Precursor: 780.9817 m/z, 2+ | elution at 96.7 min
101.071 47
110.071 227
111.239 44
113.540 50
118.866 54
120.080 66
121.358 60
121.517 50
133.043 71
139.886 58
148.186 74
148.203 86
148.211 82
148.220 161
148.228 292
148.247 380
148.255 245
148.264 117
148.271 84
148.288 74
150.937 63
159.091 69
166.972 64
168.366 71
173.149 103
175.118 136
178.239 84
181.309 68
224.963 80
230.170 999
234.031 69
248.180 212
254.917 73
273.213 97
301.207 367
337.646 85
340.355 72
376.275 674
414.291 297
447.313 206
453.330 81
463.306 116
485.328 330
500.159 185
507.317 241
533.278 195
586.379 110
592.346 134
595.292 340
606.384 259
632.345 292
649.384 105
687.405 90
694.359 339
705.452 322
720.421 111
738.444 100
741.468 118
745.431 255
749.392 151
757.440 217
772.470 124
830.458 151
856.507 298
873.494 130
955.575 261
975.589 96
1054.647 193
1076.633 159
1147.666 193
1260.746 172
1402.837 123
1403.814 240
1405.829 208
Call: (tmt)-ALATGNVVVMK(tmt)
Match probability: 99%
Alternative assignments: n/a
PTMs: a TMT 6/10/11-plex tag on the N-terminus and a TMT 6/10/11-plex tag on K11; Calculated mass: 1559.9475 Da; Protein's organism: Felis catus; Cleavage: one end was not made by the enzyme; Residues whose order the peaks leave open: G5-N6
Fragment assignments: 230.17 intact tag; 376.28 y1; 301.21 b1; 485.33 b3; 705.45 y4; 856.51 b7; 414.29 b2; 955.58 b8; 606.38 y3; 507.32 y2; 757.44 b6; 1054.65 b9; 1147.67 y9; 1260.75 y10; 1076.63 y8; 772.47 prec-NH3++; 586.38 b4; 273.21 a1; 975.59 y7

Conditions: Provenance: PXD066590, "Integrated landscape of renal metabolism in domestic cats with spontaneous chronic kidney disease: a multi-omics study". Sample source (organism): Felis catus. The sample: material: kidney cortex. The proteins underwent trypsin digestion. Measurements were performed with Orbitrap Fusion Lumos as the instrument.